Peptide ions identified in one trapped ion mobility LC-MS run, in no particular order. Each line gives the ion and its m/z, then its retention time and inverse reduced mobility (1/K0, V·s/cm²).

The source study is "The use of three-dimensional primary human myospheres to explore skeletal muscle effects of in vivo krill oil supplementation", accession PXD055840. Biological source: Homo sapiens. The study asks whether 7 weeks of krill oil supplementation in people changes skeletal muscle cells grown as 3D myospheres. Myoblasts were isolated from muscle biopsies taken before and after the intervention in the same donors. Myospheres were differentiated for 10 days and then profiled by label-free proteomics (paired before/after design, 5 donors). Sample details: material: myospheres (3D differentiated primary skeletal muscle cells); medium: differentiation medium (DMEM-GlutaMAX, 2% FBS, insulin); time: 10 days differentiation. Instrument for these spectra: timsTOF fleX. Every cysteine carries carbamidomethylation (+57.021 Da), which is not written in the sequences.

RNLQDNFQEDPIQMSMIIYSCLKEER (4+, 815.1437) RT 40.0 min; 1/K0 = 1.011
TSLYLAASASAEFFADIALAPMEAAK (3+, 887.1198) RT 42.1 min; 1/K0 = 1.145
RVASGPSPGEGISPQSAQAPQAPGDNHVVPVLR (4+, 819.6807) RT 23.2 min; 1/K0 = 0.982
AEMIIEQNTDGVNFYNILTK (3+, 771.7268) RT 39.0 min; 1/K0 = 0.886
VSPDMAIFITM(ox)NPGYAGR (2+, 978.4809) RT 34.8 min; 1/K0 = 1.133
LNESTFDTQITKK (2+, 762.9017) RT 17.4 min; 1/K0 = 1.025
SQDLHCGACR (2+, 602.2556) RT 5.4 min; 1/K0 = 0.863
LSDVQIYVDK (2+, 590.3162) RT 22.8 min; 1/K0 = 0.877
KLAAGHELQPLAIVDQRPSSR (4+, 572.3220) RT 21.8 min; 1/K0 = 0.866
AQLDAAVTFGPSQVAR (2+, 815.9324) RT 27.7 min; 1/K0 = 1.048
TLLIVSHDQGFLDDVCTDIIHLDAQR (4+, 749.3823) RT 39.5 min; 1/K0 = 0.953
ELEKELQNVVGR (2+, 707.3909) RT 23.1 min; 1/K0 = 0.991
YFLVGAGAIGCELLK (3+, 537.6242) RT 38.7 min; 1/K0 = 0.866
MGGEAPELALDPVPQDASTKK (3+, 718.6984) RT 25.8 min; 1/K0 = 0.922
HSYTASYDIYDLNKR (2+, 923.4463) RT 20.7 min; 1/K0 = 1.121
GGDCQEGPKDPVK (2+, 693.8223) RT 6.9 min; 1/K0 = 0.900
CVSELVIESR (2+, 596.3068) RT 22.3 min; 1/K0 = 0.882
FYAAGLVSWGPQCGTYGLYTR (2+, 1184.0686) RT 37.5 min; 1/K0 = 1.243
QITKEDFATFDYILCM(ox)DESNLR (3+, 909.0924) RT 37.8 min; 1/K0 = 0.978
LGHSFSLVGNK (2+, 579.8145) RT 18.1 min; 1/K0 = 0.854
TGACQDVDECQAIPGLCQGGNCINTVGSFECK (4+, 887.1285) RT 30.3 min; 1/K0 = 1.056
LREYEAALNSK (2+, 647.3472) RT 12.9 min; 1/K0 = 0.940
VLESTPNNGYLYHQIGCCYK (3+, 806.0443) RT 24.2 min; 1/K0 = 0.967
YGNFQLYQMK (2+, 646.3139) RT 27.4 min; 1/K0 = 0.926
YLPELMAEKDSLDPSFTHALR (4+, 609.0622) RT 32.3 min; 1/K0 = 0.904
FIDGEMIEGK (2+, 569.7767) RT 23.3 min; 1/K0 = 0.866
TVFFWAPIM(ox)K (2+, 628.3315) RT 36.6 min; 1/K0 = 0.909
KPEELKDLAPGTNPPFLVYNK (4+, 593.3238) RT 29.4 min; 1/K0 = 0.872
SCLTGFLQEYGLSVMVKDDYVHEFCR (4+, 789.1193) RT 40.4 min; 1/K0 = 0.978
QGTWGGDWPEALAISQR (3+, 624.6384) RT 35.5 min; 1/K0 = 0.866
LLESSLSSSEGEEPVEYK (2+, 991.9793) RT 23.7 min; 1/K0 = 1.121
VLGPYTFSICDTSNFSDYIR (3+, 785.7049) RT 39.1 min; 1/K0 = 0.933
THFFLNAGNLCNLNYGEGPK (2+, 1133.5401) RT 31.6 min; 1/K0 = 1.208
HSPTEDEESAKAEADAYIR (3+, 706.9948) RT 19.3 min; 1/K0 = 0.958
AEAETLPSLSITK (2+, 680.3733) RT 27.3 min; 1/K0 = 0.946
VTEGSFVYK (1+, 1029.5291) RT 17.7 min; 1/K0 = 1.267
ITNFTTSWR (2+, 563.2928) RT 24.8 min; 1/K0 = 0.855
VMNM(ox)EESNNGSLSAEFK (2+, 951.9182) RT 26.1 min; 1/K0 = 1.092
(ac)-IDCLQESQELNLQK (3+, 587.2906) RT 25.7 min; 1/K0 = 0.885
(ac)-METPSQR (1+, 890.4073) RT 12.7 min; 1/K0 = 1.256
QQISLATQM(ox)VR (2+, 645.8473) RT 17.9 min; 1/K0 = 0.906
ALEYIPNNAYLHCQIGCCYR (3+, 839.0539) RT 28.9 min; 1/K0 = 0.944
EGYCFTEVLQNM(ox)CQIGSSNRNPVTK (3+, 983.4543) RT 29.5 min; 1/K0 = 1.056
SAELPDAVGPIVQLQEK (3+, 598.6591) RT 32.9 min; 1/K0 = 0.912
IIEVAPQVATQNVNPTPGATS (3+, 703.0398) RT 29.2 min; 1/K0 = 0.868
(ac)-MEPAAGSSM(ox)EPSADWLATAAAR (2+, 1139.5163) RT 36.8 min; 1/K0 = 1.222
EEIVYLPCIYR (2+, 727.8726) RT 34.2 min; 1/K0 = 0.981
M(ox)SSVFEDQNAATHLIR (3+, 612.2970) RT 24.3 min; 1/K0 = 0.866
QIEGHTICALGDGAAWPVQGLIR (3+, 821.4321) RT 35.1 min; 1/K0 = 1.072
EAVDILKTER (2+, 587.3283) RT 17.5 min; 1/K0 = 0.884
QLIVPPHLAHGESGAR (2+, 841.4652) RT 17.4 min; 1/K0 = 1.075
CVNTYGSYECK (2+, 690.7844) RT 12.4 min; 1/K0 = 0.914
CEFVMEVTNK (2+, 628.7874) RT 23.7 min; 1/K0 = 0.901
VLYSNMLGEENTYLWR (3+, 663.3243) RT 36.1 min; 1/K0 = 0.912
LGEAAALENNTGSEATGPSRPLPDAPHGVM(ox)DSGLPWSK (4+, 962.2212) RT 28.3 min; 1/K0 = 1.054
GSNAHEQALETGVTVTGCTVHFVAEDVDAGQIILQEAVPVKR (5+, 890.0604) RT 40.6 min; 1/K0 = 1.074
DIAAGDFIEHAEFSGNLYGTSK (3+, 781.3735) RT 34.3 min; 1/K0 = 0.998
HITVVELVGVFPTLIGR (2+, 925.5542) RT 41.9 min; 1/K0 = 1.150
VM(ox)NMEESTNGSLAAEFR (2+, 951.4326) RT 25.4 min; 1/K0 = 1.090
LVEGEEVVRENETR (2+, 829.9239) RT 14.4 min; 1/K0 = 1.073
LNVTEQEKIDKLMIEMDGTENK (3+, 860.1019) RT 30.5 min; 1/K0 = 0.984
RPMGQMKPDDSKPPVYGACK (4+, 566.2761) RT 11.2 min; 1/K0 = 0.866
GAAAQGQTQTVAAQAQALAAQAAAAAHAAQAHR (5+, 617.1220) RT 33.8 min; 1/K0 = 0.860
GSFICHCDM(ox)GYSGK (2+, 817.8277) RT 12.8 min; 1/K0 = 1.014
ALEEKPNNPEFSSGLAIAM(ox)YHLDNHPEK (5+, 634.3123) RT 27.3 min; 1/K0 = 0.875
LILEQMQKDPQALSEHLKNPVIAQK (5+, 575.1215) RT 28.1 min; 1/K0 = 0.856